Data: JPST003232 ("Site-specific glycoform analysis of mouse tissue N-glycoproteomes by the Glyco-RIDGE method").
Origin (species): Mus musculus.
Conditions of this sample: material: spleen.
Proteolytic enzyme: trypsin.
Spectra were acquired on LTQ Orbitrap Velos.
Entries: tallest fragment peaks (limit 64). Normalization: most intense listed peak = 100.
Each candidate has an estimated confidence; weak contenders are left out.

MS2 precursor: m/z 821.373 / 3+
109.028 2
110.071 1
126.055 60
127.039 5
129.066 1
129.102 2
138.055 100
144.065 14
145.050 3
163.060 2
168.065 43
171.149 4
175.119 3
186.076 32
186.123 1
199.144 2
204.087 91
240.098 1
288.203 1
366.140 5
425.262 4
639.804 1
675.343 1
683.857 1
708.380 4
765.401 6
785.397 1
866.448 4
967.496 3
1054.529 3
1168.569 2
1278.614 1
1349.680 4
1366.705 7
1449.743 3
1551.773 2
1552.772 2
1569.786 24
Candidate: VVN(HexNAc3Hex3)STTGPGEHLR
Confidence: 90%
Could also be: none
PTMs: an N-glycan of composition HexNAc3Hex3 on N3; Formula: C99H164N22O50; Monoisotopic mass: 2461.0967 Da; Intensity explained: 79%; Bonds covered: 9 of 12; From protein: Thrombospondin-1 (Thbs1, P35441); Species: Mus musculus; Order not shown by the fragments: P8-E10
Interpreted peaks:
109.028 2 ?
110.071 1 immonium H
126.055 60 ?
127.039 5 ?
129.066 1 ?
129.102 2 ?
138.055 100 ox HexNAc fragment
144.065 14 ox HexNAc fragment
145.050 3 ?
163.060 2 ?
168.065 43 ox HexNAc-2H2O
171.149 4 a2
175.119 3 y1
186.076 32 ox HexNAc-H2O
186.123 1 ?
199.144 2 b2
204.087 91 ox HexNAc
240.098 1 ?
288.203 1 y2
366.140 5 ox HexHexNAc
425.262 4 y3
639.804 1 ?
675.343 1 ?
683.857 1 Y0^2
708.380 4 y6
765.401 6 y7
785.397 1 Y1^2
866.448 4 y8
967.496 3 y9
1054.529 3 y10
1168.569 2 y11
1278.614 1 ?
1349.680 4 ?
1366.705 7 Y0
1449.743 3 ?
1551.773 2 ?
1552.772 2 ?
1569.786 24 Y1